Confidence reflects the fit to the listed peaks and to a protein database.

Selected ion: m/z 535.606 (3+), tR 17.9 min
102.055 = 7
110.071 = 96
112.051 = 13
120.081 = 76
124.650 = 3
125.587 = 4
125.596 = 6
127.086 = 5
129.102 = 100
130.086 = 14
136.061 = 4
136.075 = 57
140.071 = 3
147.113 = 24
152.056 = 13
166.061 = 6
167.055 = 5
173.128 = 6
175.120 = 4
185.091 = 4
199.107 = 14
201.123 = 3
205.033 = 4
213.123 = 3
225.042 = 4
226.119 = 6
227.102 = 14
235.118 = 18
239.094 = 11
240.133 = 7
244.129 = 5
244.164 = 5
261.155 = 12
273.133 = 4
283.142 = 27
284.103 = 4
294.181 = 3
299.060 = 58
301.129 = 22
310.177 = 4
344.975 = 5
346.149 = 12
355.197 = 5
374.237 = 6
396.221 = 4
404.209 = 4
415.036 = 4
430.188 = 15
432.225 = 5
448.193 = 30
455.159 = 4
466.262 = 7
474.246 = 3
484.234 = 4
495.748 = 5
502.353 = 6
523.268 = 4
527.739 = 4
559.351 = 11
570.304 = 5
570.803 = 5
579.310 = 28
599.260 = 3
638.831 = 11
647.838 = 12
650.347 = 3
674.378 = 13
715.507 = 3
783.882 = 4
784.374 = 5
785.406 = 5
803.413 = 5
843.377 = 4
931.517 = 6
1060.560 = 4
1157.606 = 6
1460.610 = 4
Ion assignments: 147.11: y(1), 261.16: y(2), 374.24: y(3), 559.35: y(5), 674.38: y(6), 803.41: y(7), 931.52: y(8), 466.26: y(8)^2+, 1060.56: y(9), 1157.61: y(10), 579.31: y(10)^2+, 647.84: y(11)^2+, 432.23: y(11)^3+, 448.19: b(3), 273.13: b(4)^2+, 129.10: y(1)-H2O, 130.09: y(1)-NH3, 244.13: y(2)-NH3, 785.41: y(7)-H2O, 570.30: y(10)-H2O^2+, 570.80: y(10)-NH3^2+, 638.83: y(11)-H2O^2+, 430.19: b(3)-H2O, 784.37: b(6)-H2O, 283.14: a(2), 199.11: PE-CO internal, 227.10: PE internal, 235.12: HP internal, 301.13: YH internal, 355.20: PEK internal, 484.23: PEKE internal, 599.26: PEKED internal, 102.06: imm E, 110.07: imm H, 120.08: imm F, 136.08: imm Y
Suggested sequence: FYHPEKEDGKLNK (confidence 99%)
Mods: none; Elemental formula: C73H109N19O22; Calculated monoisotopic mass: 1603.7995 Da; Backbone bonds with an ion: 10 of 12; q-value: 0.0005; Source protein: Complement C3 (C3, P01024); Species: Homo sapiens; Observed mass: 1603.796 Da; Residues whose order the peaks leave open: F1-Y2, G9-K10

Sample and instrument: Organisms in this study: Mycobacterium tuberculosis and Homo sapiens. Sample conditions: material: blood plasma; extract: FASP tryptic digest. Enzyme used for proteolysis: trypsin. Run on Q Exactive, fragmented with HCD.